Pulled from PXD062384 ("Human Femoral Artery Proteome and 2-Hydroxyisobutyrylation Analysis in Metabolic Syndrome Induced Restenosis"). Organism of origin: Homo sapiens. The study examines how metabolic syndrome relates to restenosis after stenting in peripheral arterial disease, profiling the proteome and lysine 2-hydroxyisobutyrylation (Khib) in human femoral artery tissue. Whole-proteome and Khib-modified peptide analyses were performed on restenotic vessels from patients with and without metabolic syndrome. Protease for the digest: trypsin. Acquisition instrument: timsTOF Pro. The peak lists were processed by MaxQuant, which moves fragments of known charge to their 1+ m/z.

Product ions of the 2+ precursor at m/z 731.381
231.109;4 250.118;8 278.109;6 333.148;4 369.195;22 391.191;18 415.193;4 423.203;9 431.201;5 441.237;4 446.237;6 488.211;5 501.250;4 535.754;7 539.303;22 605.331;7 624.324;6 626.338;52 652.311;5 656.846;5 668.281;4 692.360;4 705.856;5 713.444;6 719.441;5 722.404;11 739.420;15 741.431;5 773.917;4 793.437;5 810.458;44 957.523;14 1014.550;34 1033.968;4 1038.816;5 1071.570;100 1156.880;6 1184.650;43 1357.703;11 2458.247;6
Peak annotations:
369.20 → y3
539.30 → y5
626.34 → y6
739.42 → y7
810.46 → y8
957.52 → y9
1014.55 → y10
1071.57 → y11
1184.65 → y12
278.11 → b2
391.19 → b3
652.31 → b6
423.20 → y4-NH3
722.40 → y7-NH3
793.44 → y8-NH3
431.20 → b4-NH3
488.21 → b5-NH3
250.12 → a2
Best hit: NYLGGFALSVAHGR (prob. 99%)
Modifications: none | Elemental formula: C66H100N20O18 | Theoretical neutral mass: 1460.7524 Da | Intensity explained: 79% | Backbone bonds with an ion: 9 of 13 | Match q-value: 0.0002 | Protein's organism: Homo sapiens | Measured neutral mass: 1460.747 Da | Stretches of unproven order: N1-Y2, V10-A11, H12-R14